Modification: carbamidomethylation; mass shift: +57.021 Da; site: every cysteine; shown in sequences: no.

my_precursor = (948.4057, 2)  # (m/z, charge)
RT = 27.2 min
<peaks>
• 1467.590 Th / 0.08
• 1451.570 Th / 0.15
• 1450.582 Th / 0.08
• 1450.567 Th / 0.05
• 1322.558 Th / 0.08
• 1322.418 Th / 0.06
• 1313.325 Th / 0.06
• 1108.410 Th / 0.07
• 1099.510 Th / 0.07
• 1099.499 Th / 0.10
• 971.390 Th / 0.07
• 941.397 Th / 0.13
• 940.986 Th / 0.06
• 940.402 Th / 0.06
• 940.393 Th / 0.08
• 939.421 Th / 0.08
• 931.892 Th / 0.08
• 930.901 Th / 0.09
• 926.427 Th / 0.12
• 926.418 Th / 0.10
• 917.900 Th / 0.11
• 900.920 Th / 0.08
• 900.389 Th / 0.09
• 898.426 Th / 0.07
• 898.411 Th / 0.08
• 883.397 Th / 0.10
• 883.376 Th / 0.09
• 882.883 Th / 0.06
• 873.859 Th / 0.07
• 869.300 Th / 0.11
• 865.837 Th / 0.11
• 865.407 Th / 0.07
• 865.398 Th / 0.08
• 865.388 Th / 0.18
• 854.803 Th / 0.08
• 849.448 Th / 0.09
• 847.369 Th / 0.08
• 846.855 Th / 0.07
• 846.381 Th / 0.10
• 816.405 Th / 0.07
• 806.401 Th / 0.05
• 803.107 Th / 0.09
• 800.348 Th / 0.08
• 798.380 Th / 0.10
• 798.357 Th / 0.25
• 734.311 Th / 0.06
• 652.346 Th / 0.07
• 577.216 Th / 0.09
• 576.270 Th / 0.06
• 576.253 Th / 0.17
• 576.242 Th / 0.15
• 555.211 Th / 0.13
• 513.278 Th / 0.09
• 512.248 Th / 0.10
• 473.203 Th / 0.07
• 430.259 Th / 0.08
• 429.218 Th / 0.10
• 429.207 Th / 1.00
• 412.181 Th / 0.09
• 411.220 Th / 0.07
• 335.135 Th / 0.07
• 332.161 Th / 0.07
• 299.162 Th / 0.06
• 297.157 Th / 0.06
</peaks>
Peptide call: QEGQVGHY[+79.9663]ELVM[+15.9949]PQAN, 90%
Monoisotopic mass: 1894.7921 Da
Bonds covered: 4 of 15
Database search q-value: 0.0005
Protein's organism: Homo sapiens
Precursor neutral mass: 1894.797 Da
Stretches of unproven order: Q1-E9, L10-V11, P13-Q14, A15-N16
Peaks accounted for: y4-NH3 at 412.181 | y4 at 429.207 | y5-CH4SO at 512.248 | y5 at 576.242 | b14^2 at 846.855 | b15-NH3^2 at 873.859 | b9 at 1108.410 | b12-NH3 at 1450.567 | b12 at 1467.590

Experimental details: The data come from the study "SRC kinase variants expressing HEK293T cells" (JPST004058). Sample: Homo sapiens. Recorded for this sample: strain: HEK293T; material: cell lysate; extract: TiO2 phosphopeptide enrichment. The peptides result from digestion with trypsin.